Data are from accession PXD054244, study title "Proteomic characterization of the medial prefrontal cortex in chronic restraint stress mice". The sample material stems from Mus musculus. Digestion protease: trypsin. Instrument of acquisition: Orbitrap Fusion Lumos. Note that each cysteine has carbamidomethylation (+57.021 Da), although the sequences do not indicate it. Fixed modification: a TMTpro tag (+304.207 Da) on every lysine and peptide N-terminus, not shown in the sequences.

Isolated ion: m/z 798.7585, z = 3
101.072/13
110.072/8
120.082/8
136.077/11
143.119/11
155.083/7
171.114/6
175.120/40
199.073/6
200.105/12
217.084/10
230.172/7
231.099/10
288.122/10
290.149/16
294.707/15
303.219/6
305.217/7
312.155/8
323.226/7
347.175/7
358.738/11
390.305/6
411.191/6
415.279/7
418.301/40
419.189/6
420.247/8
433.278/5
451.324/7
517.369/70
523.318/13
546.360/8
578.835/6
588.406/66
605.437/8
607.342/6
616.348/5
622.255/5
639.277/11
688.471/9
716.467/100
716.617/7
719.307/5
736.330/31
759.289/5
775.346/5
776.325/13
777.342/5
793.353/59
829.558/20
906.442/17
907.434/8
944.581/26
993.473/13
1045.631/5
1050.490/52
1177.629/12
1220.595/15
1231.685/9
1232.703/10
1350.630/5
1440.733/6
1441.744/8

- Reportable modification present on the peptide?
  No.

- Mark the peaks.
  175.120 → y1
290.149 → y2
419.189 → y3
639.277 → y5
736.330 → y6
793.353 → y7
906.442 → y8
993.473 → y9
1050.490 → y10
1220.595 → y12
418.301 → b1
517.369 → b2
588.406 → b3
716.467 → b4
829.558 → b5
944.581 → b6
1045.631 → b7
1231.685 → b9
622.255 → y5-NH3
719.307 → y6-NH3
775.346 → y7-H2O
776.325 → y7-NH3
390.305 → a1
688.471 → a4
143.119 → VA-CO internal
155.083 → GP internal
171.114 → VA internal
199.073 → DT-H2O internal
200.105 → AQ internal
217.084 → DT internal
231.099 → TE internal
288.122 → TEG internal
101.072 → imm Q
136.077 → imm Y
305.217 → intact tag

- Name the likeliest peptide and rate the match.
  LVAQLDTEGIGSLGPGYEDR
Est. probability: 99%

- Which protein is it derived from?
  Immunoglobulin superfamily member 8 (Igsf8, Q8R366), residues 356 to 375.